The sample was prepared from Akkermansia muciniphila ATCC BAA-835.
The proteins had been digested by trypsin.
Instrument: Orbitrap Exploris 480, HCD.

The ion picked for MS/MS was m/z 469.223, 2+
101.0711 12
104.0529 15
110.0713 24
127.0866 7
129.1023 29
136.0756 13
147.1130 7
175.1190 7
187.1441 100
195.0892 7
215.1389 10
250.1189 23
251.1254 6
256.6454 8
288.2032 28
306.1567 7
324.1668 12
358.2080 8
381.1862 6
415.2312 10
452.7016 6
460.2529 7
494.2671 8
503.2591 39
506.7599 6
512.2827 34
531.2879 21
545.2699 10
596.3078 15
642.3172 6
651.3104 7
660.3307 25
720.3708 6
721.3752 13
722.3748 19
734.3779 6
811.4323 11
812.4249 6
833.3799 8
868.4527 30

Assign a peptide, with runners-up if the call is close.
NYEAGDIR (confident)

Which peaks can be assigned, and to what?
136.0756 is immonium Y, 175.1190 is y1, 250.1189 is a2, 288.2032 is y2, 460.2529 is y4, 531.2879 is y5, 642.3172 is y6-H2O, 660.3307 is y6
Apparently also in the isolation window: TISVHGPTTPGPNK, 3+, precursor 469.25. Ions: 147.1130 is y1, 215.1389 is b2, 358.2080 is y3, 415.2312 is y4, 512.2827 is y5, 811.4323 is y8, 868.4527 is y9